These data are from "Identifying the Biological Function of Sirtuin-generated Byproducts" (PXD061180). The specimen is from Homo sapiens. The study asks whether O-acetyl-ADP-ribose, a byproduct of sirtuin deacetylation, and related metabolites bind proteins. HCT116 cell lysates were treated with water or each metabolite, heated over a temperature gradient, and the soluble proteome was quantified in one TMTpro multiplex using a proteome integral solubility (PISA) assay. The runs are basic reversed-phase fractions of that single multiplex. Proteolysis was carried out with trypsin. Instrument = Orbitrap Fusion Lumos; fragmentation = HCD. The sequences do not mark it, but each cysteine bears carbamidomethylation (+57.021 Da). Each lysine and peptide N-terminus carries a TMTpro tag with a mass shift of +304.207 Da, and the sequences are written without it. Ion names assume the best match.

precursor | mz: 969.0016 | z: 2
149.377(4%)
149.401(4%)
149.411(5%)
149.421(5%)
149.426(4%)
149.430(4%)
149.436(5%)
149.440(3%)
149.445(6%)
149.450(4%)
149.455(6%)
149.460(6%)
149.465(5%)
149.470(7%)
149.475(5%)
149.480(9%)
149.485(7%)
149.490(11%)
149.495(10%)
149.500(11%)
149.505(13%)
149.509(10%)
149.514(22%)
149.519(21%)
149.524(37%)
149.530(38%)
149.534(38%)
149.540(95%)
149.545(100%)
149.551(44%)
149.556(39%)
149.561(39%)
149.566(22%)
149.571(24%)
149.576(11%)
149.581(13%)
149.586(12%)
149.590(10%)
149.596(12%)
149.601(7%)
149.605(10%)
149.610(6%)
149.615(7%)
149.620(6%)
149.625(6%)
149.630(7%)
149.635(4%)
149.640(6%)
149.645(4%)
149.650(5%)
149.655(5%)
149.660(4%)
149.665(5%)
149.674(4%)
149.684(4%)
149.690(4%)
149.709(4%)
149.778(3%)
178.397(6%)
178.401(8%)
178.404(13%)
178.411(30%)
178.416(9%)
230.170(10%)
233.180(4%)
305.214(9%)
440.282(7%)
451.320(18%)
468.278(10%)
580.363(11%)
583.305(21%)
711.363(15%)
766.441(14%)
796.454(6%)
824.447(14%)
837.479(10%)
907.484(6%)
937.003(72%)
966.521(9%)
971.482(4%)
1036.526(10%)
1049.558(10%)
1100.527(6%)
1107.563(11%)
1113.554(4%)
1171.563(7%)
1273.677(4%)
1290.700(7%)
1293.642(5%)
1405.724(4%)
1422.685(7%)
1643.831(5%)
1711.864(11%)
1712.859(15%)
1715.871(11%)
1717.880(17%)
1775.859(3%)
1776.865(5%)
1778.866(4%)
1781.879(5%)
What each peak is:
- 451.320: y1
- 580.363: y2
- 766.441: y3
- 837.479: y4
- 966.521: y5
- 1113.554: y6
- 468.278: b1
- 583.305: b2
- 711.363: b3
- 824.447: b4
- 971.482: b5
- 1100.527: b6
- 1171.563: b7
- 1049.558: y6-CH4SO
- 1290.700: y8-CH4SO
- 1405.724: y9-CH4SO
- 907.484: b5-CH4SO
- 1036.526: b6-CH4SO
- 1107.563: b7-CH4SO
- 1293.642: b8-CH4SO
- 1422.685: b9-CH4SO
- 440.282: a1
- 796.454: a4
- 937.003: precursor-CH4SO²⁺
- 305.214: whole tag
First choice: YDQLM[Oxidation]EAWEK
Confidence: good
PTMs: oxidation on M5; Formula: C75[13C]14H135N15[15N]4O26S; Error: -0.6 ppm; Intensity explained: 23%; Cleavages seen: 9 of 9; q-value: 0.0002; Precursor neutral mass: 1935.989 Da; Order taken from the database: none